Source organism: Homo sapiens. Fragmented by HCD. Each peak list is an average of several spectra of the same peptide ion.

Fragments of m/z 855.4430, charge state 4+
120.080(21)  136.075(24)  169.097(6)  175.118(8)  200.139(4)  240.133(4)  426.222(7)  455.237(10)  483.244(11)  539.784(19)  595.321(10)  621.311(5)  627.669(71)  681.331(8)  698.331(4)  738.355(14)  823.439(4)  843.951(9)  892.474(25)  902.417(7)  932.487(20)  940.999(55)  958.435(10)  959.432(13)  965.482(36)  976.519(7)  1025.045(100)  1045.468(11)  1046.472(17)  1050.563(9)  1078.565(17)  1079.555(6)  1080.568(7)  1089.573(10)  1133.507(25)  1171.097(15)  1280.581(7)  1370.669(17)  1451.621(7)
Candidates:
* RSPNPEGINIYEPAPPTGPTQRPLETLGNFR [90%]
Mods: none
Elemental formula: C151H236N44O47
Monoisotopic mass: 3417.7430 Da
Bonds covered: 13 of 30
Order not shown by the fragments: R1-N4, P5-E6, T17-F30
Peak annotations: 120.080 immonium F | 136.075 immonium Y | 169.097 int. PA | 175.118 y1 | 426.222 b8++ | 455.237 b4 | 483.244 b9++ | 539.784 b10++ | 595.321 y16+++ | 621.311 b11++ | 627.669 y17+++ | 681.331 b6 | 738.355 b7 | 843.951 y15++ | 892.474 y16++ | 932.487 y8-NH3 | 940.999 y17++ | 965.482 b9 | 976.519 y18++ | 1025.045 y19++ | 1050.563 a10 | 1078.565 b10 | 1079.555 b10 isotope | 1080.568 y20-H2O++ | 1089.573 y20++ | 1171.097 y21++ | 1370.669 b12